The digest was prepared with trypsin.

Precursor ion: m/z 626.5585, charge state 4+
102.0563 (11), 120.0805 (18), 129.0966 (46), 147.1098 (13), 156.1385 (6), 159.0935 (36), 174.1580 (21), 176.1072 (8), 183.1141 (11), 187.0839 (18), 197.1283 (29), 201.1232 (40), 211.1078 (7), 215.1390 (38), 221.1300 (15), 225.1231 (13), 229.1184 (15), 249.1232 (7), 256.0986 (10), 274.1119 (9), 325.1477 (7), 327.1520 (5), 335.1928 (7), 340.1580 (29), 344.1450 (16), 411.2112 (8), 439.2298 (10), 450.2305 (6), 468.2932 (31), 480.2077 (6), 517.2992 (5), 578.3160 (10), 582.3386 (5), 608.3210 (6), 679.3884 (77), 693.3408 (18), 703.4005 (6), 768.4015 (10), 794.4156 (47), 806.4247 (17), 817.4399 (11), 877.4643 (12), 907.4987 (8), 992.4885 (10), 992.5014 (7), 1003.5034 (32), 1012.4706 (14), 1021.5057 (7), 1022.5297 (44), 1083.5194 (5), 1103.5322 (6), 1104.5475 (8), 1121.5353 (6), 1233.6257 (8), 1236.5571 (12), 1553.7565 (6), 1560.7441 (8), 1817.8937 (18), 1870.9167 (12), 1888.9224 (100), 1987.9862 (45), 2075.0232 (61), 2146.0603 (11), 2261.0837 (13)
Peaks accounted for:
y3	335.1928
y5	578.3160
y6	693.3408
y7	806.4247
y8	877.4643
y8 2+	439.2298
y9	992.4885
y10	1121.5353
y11	1236.5571
y15	1560.7441
y17	1817.8937
y18	1888.9224
y19	1987.9862
y20	2075.0232
y21	2146.0603
y22	2261.0837
y3-H2O 2+	159.0935
y10-H2O	1103.5322
y18-H2O	1870.9167
b2-H2O	225.1231
b10-H2O	1022.5297
a1	102.0563
a2	215.1390
internal VDE	344.1450
Interpretation: EIDASVATRPAGVDEDALDKDSTK 99%
Modifications: none
Formula: C103H171N29O43
Error: -1.5 ppm
Explained intensity: 46%
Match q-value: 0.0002
Probably co-isolated: EVNLDPNPPVR, charge 2, m/z 625.33; its peaks: b2 229.1184, y4 468.2932, y5 582.3386, y6 679.3884, y7 794.4156, y8 907.4987